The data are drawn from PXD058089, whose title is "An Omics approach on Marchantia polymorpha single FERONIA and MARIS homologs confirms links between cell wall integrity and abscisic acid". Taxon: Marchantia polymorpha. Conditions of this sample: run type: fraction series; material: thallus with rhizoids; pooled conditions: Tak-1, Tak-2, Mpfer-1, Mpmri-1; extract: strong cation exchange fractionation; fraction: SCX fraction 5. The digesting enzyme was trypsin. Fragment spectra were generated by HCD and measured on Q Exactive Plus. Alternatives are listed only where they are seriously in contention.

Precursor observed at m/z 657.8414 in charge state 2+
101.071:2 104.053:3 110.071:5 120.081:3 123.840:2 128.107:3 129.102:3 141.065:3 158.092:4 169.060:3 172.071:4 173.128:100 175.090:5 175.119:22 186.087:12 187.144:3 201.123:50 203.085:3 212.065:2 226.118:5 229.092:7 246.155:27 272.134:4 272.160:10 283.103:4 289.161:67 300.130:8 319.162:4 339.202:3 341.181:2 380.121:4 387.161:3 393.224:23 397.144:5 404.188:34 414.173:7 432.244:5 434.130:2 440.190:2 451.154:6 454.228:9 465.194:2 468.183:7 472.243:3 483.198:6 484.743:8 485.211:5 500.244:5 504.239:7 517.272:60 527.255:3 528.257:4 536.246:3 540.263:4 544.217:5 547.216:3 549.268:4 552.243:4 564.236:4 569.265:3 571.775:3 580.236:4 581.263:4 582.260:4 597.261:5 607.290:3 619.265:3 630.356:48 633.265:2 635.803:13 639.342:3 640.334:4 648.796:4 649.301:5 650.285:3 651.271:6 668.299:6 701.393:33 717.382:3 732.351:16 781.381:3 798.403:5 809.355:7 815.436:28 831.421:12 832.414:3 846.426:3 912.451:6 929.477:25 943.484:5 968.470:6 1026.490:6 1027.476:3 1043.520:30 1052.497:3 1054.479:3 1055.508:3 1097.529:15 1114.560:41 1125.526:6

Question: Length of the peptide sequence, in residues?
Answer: Residue count: 12.

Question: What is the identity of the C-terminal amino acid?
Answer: It is arginine (R).

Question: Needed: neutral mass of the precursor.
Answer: The expression (m/z − 1.00728) × 2 evaluates to 1313.668 Da.

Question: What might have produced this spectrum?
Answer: SIANNNAIIDNR
Conf.: very strong, 99%

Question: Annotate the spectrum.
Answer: y1-NH3 (158.09), a2 (173.13), y1 (175.12), internal AN (186.09), b2 (201.12), internal NN (229.09), y2-NH3 (272.13), b3 (272.16), y2 (289.16), internal ANN (300.13), y3-NH3 (387.16), y3 (404.19), internal ANNN (414.17), b5 (500.24), y4 (517.27), y10-NH3^2 (549.27), b6-NH3 (597.26), y5 (630.36), b7-NH3 (668.30), y6 (701.39), b8-NH3 (781.38), b8 (798.40), y7 (815.44), y8-NH3 (912.45), y8 (929.48), y9-NH3 (1026.49), y9 (1043.52), y10-NH3 (1097.53), y10 (1114.56)

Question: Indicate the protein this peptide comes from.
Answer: non-specific serine/threonine protein kinase (AXG93_285s1220, A0A176VTL0), residues 236 to 247; the same sequence is also encoded elsewhere (other genes: 1).